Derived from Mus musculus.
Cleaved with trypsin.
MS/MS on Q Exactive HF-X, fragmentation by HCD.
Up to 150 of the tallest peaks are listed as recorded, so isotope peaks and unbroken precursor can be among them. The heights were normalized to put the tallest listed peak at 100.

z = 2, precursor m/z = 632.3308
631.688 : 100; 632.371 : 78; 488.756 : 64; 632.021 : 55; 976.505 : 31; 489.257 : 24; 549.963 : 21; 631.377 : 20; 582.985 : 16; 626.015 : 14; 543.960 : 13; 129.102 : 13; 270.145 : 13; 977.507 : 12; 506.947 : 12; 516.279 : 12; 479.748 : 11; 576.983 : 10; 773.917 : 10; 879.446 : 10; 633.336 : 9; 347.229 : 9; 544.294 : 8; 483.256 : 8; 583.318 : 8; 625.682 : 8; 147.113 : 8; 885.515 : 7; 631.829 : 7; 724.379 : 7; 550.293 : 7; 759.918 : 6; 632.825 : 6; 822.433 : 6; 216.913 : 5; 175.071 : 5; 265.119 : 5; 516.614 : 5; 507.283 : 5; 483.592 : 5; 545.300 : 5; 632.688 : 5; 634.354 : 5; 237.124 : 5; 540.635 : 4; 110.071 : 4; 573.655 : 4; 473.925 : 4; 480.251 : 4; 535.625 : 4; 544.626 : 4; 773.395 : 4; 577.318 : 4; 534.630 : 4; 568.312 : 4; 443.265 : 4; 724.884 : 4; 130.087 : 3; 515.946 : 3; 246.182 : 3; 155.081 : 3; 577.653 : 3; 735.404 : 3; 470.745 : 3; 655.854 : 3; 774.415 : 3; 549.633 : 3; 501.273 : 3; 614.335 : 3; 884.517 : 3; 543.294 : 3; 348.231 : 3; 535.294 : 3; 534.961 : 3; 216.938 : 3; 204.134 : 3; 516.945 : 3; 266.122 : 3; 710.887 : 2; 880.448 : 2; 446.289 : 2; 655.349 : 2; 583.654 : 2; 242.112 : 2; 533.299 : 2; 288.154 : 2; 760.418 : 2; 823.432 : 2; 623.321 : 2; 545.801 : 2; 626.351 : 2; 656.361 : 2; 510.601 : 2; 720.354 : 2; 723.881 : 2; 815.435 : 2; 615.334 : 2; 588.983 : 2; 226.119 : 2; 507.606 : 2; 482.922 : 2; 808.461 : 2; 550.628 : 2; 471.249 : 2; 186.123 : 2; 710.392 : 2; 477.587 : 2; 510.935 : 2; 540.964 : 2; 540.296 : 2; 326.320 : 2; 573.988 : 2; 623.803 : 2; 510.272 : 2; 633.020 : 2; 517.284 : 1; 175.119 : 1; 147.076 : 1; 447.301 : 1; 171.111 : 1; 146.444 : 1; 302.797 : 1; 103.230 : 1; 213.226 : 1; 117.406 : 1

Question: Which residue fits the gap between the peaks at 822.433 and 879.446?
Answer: They sit 57.013 apart, and that matches glycine (G) (residue mass 57.021).

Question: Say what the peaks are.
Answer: y1 +K 147.113, y2 +G 204.134, y5 +SNK 533.299, y6 +T 634.354, y7 +T 735.404, y8 +S 822.433, y9 +G 879.446, y10 +P 976.505, y10++ 488.756, b2 +SS 175.071, b3 +L 288.154, y1-H2O 129.102, y1-NH3 130.087, y2-H2O 186.123, y5-NH3 516.279, y10-H2O++ 479.748, b3-H2O 270.145, a2 147.076, parent-H2O++ 623.321, PGS internal 242.112, y10-H2O++ isotope 480.251, y10++ isotope 489.257, y5-NH3 isotope 517.284, y8 isotope 823.432, y9 isotope 880.448, y10 isotope 977.507

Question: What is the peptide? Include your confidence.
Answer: SSLPGSTTSNKGK
Reliability: near certain